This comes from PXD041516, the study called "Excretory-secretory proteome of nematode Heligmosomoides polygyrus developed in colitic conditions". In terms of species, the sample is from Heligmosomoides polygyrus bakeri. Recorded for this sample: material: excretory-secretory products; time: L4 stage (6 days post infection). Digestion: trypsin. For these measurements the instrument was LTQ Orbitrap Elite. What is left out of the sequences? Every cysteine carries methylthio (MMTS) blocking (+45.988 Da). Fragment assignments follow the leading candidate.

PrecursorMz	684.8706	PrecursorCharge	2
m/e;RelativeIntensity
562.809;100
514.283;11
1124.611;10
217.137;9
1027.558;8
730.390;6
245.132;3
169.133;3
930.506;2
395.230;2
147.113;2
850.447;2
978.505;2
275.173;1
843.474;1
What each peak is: 147.113 = y1, 275.173 = y2, 730.390 = y6, 843.474 = y7, 930.506 = y8, 1027.558 = y9, 514.283 = y9 2+, 1124.611 = y10, 562.809 = y10 2+, 245.132 = b2, 217.137 = a2, 395.230 = PPSL internal
Sequences that fit:
- IMPPSLPWTAQK, probability 99%
Elemental formula: C64H101N15O16S
Mass error: -0.4 ppm
Intensity explained: 96%
Bonds covered: 7 of 11
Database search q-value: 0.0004
From protein: Venom allergen/ancylostoma secreted protein-like 10 (G4XWX9)
Position in protein: 241-252
Protein's organism: Heligmosomoides polygyrus
Measured neutral mass: 1367.727 Da
Residues the ladder does not order: I1-M2, P7-A10